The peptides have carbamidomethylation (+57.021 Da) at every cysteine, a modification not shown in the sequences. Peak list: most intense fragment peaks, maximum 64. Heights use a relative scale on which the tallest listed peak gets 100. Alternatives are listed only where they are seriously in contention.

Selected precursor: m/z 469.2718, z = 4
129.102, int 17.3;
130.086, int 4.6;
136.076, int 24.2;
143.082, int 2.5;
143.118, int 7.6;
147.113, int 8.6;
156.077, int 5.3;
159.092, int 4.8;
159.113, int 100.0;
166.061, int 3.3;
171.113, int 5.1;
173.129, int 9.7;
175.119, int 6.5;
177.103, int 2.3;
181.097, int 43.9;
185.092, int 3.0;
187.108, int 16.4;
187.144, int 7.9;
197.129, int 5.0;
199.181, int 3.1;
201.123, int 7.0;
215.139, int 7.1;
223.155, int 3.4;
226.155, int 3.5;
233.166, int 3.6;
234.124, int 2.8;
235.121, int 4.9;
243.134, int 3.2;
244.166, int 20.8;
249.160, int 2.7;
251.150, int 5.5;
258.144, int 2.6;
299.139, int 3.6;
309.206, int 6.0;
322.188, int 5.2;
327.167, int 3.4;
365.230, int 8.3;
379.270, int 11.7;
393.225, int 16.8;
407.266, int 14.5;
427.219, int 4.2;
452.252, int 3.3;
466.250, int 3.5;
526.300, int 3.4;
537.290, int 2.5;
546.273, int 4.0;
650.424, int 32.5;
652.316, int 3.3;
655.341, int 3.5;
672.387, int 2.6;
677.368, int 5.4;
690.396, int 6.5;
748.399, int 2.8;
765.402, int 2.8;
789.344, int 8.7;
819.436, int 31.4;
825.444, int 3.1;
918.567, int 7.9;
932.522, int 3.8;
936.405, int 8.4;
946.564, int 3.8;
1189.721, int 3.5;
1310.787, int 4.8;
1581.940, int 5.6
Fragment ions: [(129.102, "y1-H2O"), (130.086, "y1-NH3"), (136.076, "immonium Y"), (147.113, "y1"), (159.092, "immonium W"), (226.155, "y2-H2O"), (244.166, "y2"), (672.387, "b5-H2O"), (690.396, "b5"), (819.436, "b6")]
Proposed sequence: KWVYLEPIFGRGALPK
Chance of being right: 0.90
Mods: none
Calculated mass: 1873.0614 Da
Precursor mass error: -1.8 ppm
Bonds covered: 4 of 15
Taxon: Mus musculus
Observed mass: 1873.058 Da
Order not shown by the fragments: K1-L5, P7-L14

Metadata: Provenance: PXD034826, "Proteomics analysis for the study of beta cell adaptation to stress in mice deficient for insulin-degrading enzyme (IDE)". Material from Mus musculus was analysed. Recorded for this sample: strain: NOD; material: pancreatic islets. The digesting enzyme was trypsin. Spectrometer: timsTOF. Note that fragments of known charge are reported as if singly charged.